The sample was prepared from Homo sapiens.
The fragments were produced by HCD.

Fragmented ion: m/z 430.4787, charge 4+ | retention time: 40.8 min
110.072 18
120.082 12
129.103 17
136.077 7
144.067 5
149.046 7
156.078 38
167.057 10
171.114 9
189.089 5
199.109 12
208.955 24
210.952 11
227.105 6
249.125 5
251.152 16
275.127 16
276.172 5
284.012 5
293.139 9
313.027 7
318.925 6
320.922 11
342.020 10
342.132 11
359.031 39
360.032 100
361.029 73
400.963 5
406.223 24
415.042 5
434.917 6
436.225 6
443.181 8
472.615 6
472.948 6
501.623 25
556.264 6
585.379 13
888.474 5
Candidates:
#1 TPEDIFKPTNGIIHH - 99%
Elemental formula: C78H119N21O23 | Matched intensity: 30% | Protein: Tumor necrosis factor alpha-induced protein 3 (TNFAIP3, P21580) | Position in protein: 25-39 | Protein's organism: Homo sapiens
Assigned peaks: 156.078 [y1+], 293.139 [y2+], 406.223 [y3+], 136.077 [y3+++], 888.474 [y8+], 199.109 [b2+], 443.181 [b4+], 556.264 [b5+], 275.127 [y2-H2O+], 436.225 [y8-NH3++], 171.114 [a2+], 342.132 [internal PED], 110.072 [imm(H)], 120.082 [imm(F)]